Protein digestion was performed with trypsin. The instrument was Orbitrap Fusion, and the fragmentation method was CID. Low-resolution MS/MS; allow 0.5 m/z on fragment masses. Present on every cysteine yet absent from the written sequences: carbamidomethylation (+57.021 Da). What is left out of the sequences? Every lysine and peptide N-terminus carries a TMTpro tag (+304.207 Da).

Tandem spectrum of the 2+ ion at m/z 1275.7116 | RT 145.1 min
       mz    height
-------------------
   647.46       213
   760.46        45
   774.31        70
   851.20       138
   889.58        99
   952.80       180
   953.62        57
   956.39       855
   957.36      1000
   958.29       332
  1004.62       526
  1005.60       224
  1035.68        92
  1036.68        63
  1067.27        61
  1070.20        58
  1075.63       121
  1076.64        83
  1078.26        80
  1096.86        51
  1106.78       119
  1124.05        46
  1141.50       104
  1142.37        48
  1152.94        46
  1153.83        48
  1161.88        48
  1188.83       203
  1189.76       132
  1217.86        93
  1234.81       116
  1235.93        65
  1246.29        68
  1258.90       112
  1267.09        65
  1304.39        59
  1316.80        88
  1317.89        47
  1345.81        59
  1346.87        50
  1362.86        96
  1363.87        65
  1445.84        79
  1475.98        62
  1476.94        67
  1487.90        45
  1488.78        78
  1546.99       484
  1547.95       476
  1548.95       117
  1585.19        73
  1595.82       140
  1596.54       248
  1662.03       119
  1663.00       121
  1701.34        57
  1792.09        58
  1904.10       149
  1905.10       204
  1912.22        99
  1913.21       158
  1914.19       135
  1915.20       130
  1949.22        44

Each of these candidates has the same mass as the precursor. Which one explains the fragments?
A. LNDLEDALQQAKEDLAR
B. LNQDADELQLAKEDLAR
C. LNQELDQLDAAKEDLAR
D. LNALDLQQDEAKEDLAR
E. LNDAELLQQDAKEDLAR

The answer is A.

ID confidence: high
Assignments: [(647.46, "b3"), (760.46, "b4"), (774.31, "y11^2+"), (889.58, "b5"), (952.80, "y14^2+"), (1004.62, "b6"), (1005.60, "b6 isotope"), (1035.68, "y6"), (1036.68, "y6 isotope"), (1067.27, "y16^2+"), (1075.63, "b7"), (1076.64, "b7 isotope"), (1106.78, "y7"), (1188.83, "b8"), (1189.76, "b8 isotope"), (1217.86, "y8-17"), (1234.81, "y8"), (1235.93, "y8 isotope"), (1316.80, "b9"), (1317.89, "b9 isotope"), (1345.81, "y9-17"), (1346.87, "y9-17 isotope"), (1362.86, "y9"), (1363.87, "y9 isotope"), (1475.98, "y10"), (1476.94, "y10 isotope"), (1487.90, "a11"), (1546.99, "y11"), (1547.95, "y11 isotope"), (1662.03, "y12"), (1663.00, "y12 isotope"), (1904.10, "y14"), (1905.10, "y14 isotope")]